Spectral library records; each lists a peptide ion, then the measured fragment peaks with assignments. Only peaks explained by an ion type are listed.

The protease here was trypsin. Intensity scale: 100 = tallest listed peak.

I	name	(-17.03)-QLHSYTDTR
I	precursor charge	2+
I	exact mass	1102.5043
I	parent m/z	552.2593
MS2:
136.076 | 44 = immonium Y; 158.092 | 4 = y1-NH3
175.119 | 18 = y1; 197.128 | 4 = a2
207.112 | 13 = b2-H2O; 223.108 | 2 = internal-SY-CO
225.098 | 8 = internal-HS; 251.102 | 2 = internal-SY
259.139 | 6 = y2-NH3; 276.166 | 100 = y2
334.187 | 15 = a3; 362.181 | 28 = b3
391.192 | 2 = y3; 421.218 | 6 = a4
431.200 | 11 = b4-H2O; 440.203 | 5 = y7++
449.214 | 13 = b4; 492.240 | 6 = y4
543.252 | 4 = prec-H2O++; 584.280 | 3 = a5
594.260 | 4 = b5-H2O; 612.274 | 2 = b5
655.303 | 12 = y5; 695.311 | 3 = b6-H2O
724.323 | 3 = y6-H2O; 742.335 | 32 = y6
810.341 | 4 = b7-H2O; 828.346 | 5 = b7
Estimated probability: 99%

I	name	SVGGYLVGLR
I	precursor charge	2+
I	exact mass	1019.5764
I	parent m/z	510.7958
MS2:
136.076 | 99 = immonium Y; 143.118 | 6 = internal-GL-CO
158.092 | 9 = y1-NH3; 159.113 | 100 = a2
169.097 | 6 = b2-H2O; 171.113 | 20 = internal-GL
175.119 | 45 = y1; 187.107 | 18 = b2
226.118 | 10 = b3-H2O; 278.113 | 8 = internal-GGY
283.141 | 10 = b4-H2O; 345.225 | 10 = y3
391.197 | 4 = internal-GGYL; 427.266 | 4 = y4-NH3
444.297 | 8 = y4; 557.379 | 8 = y5
720.440 | 4 = y6; 777.465 | 8 = y7
834.483 | 69 = y8
Estimated probability: 99%

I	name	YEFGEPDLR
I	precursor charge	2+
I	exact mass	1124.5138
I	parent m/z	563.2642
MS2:
120.081 | 31 = immonium F; 136.076 | 100 = immonium Y
157.109 | 3 = y1-H2O; 158.093 | 4 = y1-NH3
175.119 | 31 = y1; 187.072 | 5 = internal-GE
205.098 | 7 = internal-FG; 213.087 | 4 = internal-PD
265.118 | 46 = a2; 271.176 | 4 = y2-NH3
288.203 | 66 = y2; 293.113 | 21 = b2
326.172 | 2 = internal-PDL; 334.141 | 3 = internal-EFG
483.257 | 7 = y4-NH3; 500.283 | 21 = y4
629.323 | 3 = y5; 686.347 | 17 = y6
833.415 | 37 = y7; 962.458 | 6 = y8
Estimated probability: 99%

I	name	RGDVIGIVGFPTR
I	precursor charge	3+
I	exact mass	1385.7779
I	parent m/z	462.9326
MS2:
120.081 | 42 = immonium F; 129.102 | 3 = internal-VG-CO
143.118 | 7 = internal-IG-CO; 157.097 | 3 = internal-VG
157.109 | 2 = y1-H2O; 158.092 | 4 = y1-NH3
171.113 | 5 = internal-IG; 173.055 | 3 = internal-GD
175.119 | 31 = y1; 187.113 | 5 = y3++
199.108 | 7 = internal-PT; 259.140 | 5 = y2-NH3
276.167 | 4 = y2; 299.668 | 3 = b6++
312.131 | 3 = b3-NH3; 329.156 | 29 = b3
356.192 | 28 = y3-NH3; 373.219 | 36 = y3
400.231 | 2 = a4; 428.225 | 28 = b4
513.314 | 6 = a5; 520.287 | 17 = y4
541.308 | 8 = b5; 560.279 | 3 = y5-NH3
570.335 | 11 = a6; 577.308 | 92 = y5
581.304 | 4 = b6-NH3; 598.329 | 100 = b6
676.376 | 37 = y6; 683.419 | 42 = a7
711.413 | 40 = b7; 846.482 | 8 = y8
867.501 | 6 = b9
Estimated probability: 99%

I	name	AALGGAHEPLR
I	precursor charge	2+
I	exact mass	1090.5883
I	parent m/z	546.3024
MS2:
143.081 | 26 = b2; 158.093 | 13 = y1-NH3
175.119 | 77 = y1; 271.176 | 14 = y2-NH3
326.182 | 38 = y5++; 385.257 | 53 = y3
390.216 | 11 = y7++; 395.168 | 9 = internal-GAHE
418.723 | 62 = y8++; 475.265 | 36 = y9++
510.788 | 13 = y10++; 514.298 | 23 = y4
651.357 | 35 = y5; 722.399 | 12 = y6
779.415 | 26 = y7; 836.441 | 100 = y8
949.526 | 17 = y9
Estimated probability: 99%

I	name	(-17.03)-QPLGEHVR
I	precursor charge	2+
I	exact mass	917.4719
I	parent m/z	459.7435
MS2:
143.118 | 21 = internal-LG-CO; 158.092 | 13 = y1-NH3
171.112 | 11 = internal-LG; 175.119 | 100 = y1
181.097 | 68 = a2; 187.072 | 16 = internal-GE
209.092 | 51 = b2; 274.188 | 31 = y2
294.182 | 17 = a3; 299.161 | 15 = y5++
322.177 | 9 = b3; 355.700 | 11 = y6++
379.197 | 14 = b4; 411.247 | 60 = y3
540.290 | 21 = y4; 580.281 | 13 = y5-NH3
597.312 | 86 = y5; 645.299 | 13 = b6
710.396 | 47 = y6
Estimated probability: 99%